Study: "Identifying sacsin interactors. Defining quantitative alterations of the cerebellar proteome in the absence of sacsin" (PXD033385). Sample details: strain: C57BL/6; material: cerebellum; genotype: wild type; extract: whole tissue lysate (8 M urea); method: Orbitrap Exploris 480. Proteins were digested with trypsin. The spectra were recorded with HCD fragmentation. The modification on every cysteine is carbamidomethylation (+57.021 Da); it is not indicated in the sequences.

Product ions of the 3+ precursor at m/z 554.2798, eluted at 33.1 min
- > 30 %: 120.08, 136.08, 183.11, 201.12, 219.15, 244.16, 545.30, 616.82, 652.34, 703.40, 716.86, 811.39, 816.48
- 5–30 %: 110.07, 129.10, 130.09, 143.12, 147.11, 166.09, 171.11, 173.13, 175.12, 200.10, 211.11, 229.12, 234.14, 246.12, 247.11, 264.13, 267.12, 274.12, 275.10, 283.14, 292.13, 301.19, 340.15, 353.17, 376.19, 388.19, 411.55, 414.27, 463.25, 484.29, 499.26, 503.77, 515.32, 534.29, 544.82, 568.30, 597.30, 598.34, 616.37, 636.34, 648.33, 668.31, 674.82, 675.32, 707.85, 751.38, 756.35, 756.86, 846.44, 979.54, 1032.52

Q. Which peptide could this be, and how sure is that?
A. EVEAPEVRDQGYLR
Est. probability: 0.99
Other possibilities: none in contention

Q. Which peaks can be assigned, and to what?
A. 175.12 y1 | 636.34 y5 | 751.38 y6 | 376.19 y6++ | 503.77 y8++ | 568.30 y9++ | 616.82 y10++ | 652.34 y11++ | 716.86 y12++ | 229.12 b2 | 707.85 y12-H2O++ | 211.11 b2-H2O | 340.15 b3-H2O | 201.12 a2 | 597.30 internal-PEVRD | 136.08 immonium Y
Apparently also in the isolation window: FVEVM[+15.9949]TEYNATQSK [z=3] - 147.11 y1 | 234.14 y2 | 463.25 y4 | 534.29 y5 | 648.33 y6 | 811.39 y7